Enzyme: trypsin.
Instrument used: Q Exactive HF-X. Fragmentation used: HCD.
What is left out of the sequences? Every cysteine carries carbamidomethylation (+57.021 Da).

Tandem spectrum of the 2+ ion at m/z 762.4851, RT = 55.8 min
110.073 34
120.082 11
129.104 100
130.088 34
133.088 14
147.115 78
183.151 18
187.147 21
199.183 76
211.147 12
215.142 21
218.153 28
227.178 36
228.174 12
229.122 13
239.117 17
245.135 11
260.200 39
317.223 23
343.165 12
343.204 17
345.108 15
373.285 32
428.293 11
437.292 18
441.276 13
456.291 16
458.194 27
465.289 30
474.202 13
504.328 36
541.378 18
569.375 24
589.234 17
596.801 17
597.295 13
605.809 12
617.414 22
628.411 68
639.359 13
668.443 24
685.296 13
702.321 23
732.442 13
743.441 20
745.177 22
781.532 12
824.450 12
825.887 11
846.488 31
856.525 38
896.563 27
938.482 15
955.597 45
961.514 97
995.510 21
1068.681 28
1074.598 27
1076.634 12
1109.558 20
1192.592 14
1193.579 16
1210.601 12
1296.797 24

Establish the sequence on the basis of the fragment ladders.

Precursor at m/z 762.4851 and 2+, hence neutral mass 1522.956 Da.

y series (read from the C-terminus; start 19.018, water plus a proton):
y1 147.115: +128.097 = K
y2 218.153: +71.038 = A
y3 317.223: +99.070 = V
y ion 628.411: +311.188 = unidentified residues
y ion 743.441: +115.030 = D
y ion 856.525: +113.084 = L/I
y ion 955.597: +99.072 = V
y ion 1068.681: +113.084 = L/I
y ion 1296.797: +228.116 = tentatively D + L/I, or E + V, order unknown
Taking the last y ion from MH+ leaves 227.17 = tentatively K + V, order unknown

Beginning at a proton (1.007), read the b ions from the N-terminus:
b2 228.174: +227.167 = tentatively K + V, order unknown
b3 343.204: +115.030 = D
b4 456.291: +113.087 = L/I
b5 569.375: +113.084 = L/I
b6 668.443: +99.068 = V
b7 781.532: +113.089 = L/I
b8 896.563: +115.031 = D

What the steps support is [227.167]DLLVLD[311.188]VAK; they leave the rest open. I and L are not distinguished.

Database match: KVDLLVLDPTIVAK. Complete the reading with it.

227.167 = KV (calculated 227.163)
311.188 = PTI (calculated 311.185)
Whole peptide: calculated 1522.933 Da, measured 1522.956.

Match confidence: firm, 99%
What each peak is: 129.104 is y1-H2O, 130.088 is y1-NH3, 147.115 is y1, 211.147 is b2-NH3, 218.153 is y2, 228.174 is b2, 317.223 is y3, 343.204 is b3, 428.293 is a4, 441.276 is internal-VDLL, 456.291 is b4, 541.378 is a5, 569.375 is b5, 628.411 is y6, 668.443 is b6, 743.441 is y7, 781.532 is b7, 856.525 is y8, 896.563 is b8, 955.597 is y9, 1068.681 is y10, 1296.797 is y12
Probably co-isolated: IITHPNFNGNTLDNDIMLIK/3 at m/z 761.74, with 227.178 is b2, 260.200 is y2, 373.285 is y3, 465.289 is b4, 504.328 is y4, 617.414 is y5, 732.442 is y6, 846.488 is y7, 961.514 is y8, 1074.598 is y9